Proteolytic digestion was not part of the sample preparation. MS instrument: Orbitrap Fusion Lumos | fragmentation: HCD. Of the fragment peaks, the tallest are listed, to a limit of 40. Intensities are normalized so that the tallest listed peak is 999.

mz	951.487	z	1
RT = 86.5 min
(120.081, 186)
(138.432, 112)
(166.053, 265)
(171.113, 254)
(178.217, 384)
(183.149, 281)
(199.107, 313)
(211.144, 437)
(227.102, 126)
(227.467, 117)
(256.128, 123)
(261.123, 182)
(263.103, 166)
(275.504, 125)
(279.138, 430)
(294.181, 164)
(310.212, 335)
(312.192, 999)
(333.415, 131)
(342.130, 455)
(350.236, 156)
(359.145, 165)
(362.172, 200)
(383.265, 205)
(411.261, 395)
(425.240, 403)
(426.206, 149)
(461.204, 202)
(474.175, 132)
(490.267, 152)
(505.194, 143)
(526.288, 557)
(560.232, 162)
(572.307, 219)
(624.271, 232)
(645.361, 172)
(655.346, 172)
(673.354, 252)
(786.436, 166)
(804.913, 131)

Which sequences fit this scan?
TPLVDFLM[Oxidation]
Chance of being right: 0.99
Next best: -

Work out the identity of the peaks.
166.05: y1 | 279.14: y2 | 426.21: y3 | 199.11: b2 | 312.19: b3 | 411.26: b4 | 526.29: b5 | 673.35: b6 | 786.44: b7 | 655.35: b6-H2O | 171.11: a2 | 383.27: a4 | 645.36: a6 | 183.15: int PL-CO | 211.14: int PL | 263.10: int DF | 310.21: int PLV | 362.17: int VDF | 425.24: int PLVD | 572.31: int PLVDF | 120.08: imm. F